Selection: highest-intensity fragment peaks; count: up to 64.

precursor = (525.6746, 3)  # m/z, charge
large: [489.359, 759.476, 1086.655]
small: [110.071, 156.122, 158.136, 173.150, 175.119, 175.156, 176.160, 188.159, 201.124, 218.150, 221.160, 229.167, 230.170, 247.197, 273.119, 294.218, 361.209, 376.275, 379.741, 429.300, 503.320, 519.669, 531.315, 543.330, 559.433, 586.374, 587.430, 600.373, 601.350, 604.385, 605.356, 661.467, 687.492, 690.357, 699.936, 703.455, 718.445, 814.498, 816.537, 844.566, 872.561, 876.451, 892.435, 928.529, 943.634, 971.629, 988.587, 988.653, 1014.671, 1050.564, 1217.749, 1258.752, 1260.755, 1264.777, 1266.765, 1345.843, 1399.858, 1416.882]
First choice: (+229.16)-K(+229.16)GDIVDIK(+229.16)
Conf.: 0.99
Formula: C63[13C]12H130N13[15N]3O19 | Bonds covered: 6 of 7 | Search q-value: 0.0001 | From protein: Large ribosomal subunit protein eL21 (RPL21, P46778) | Protein positions: 36-43 | Species: Homo sapiens
Peak labels: 230.170 = whole tag, 294.218 = b1++, 376.275 = y1+, 489.359 = y2+, 519.669 = prec-H2O+++, 559.433 = a1+, 586.374 = y3-H2O+, 587.430 = b1+, 600.373 = b7++, 604.385 = y3+, 703.455 = y4+, 759.476 = b3+, 816.537 = y5+, 844.566 = a4+, 872.561 = b4+, 943.634 = a5+, 971.629 = b5+, 988.587 = y7+, 1086.655 = b6+

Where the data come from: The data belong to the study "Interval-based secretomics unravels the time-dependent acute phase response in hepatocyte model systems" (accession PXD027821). The material is from Homo sapiens. The sample: material: secretome (cell culture supernatant). Digestion: trypsin. The experiment used Q Exactive as its mass spectrometer.